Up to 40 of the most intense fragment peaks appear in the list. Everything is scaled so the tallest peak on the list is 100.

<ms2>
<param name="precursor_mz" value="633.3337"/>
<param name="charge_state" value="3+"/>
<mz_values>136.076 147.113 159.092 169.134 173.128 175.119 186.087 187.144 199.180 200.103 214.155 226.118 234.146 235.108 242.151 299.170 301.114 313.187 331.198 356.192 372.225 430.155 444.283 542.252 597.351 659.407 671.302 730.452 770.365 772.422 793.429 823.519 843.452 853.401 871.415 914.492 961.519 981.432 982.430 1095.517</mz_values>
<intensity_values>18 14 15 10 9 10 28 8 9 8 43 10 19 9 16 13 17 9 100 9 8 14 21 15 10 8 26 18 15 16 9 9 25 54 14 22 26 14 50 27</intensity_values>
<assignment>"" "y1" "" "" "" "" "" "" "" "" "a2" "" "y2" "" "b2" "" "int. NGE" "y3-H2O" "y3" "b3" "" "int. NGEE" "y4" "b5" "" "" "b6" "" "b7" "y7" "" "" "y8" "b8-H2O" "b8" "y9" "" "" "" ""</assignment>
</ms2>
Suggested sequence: [+57.0215]-AINGEEVTLAADNVLPSK, 70%; alternatively something else, 30%

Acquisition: The material is from Verticillium dahliae JR2. Experimental condition: strain: JR2; material: mycelium; medium: potato dextrose medium; time: 72 h growth; extract: GFP-Trap affinity pull-down. The protease here was trypsin. Data acquired on Q Exactive HF. Multiply charged fragments may be listed at their singly charged m/z, since the data were charge-deconvoluted.